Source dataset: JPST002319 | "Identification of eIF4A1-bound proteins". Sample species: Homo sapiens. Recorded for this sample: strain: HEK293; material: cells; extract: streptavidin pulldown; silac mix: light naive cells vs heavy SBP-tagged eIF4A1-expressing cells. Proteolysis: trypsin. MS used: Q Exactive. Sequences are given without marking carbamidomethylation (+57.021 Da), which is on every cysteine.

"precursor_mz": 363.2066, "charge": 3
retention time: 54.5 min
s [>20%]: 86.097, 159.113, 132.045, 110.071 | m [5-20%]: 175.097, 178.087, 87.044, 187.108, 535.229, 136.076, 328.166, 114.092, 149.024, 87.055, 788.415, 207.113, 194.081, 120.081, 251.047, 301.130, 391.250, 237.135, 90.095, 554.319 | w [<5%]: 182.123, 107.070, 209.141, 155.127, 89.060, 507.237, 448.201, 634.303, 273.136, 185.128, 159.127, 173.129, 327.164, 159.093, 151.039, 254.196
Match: ISVSFYHVK[Label:13C(6)15N(2)]
Reliability: 55%
Other candidates: none of these (45%)
Neutral mass: 1086.598 Da
Ions assigned:
immonium L/I: 86.097
immonium H: 110.071
immonium F: 120.081
immonium Y: 136.076
y1+: 155.127
a2+: 173.129
y2+: 254.196
int FYH: 448.201
int SFYH: 535.229
y4+: 554.319
y6+: 788.415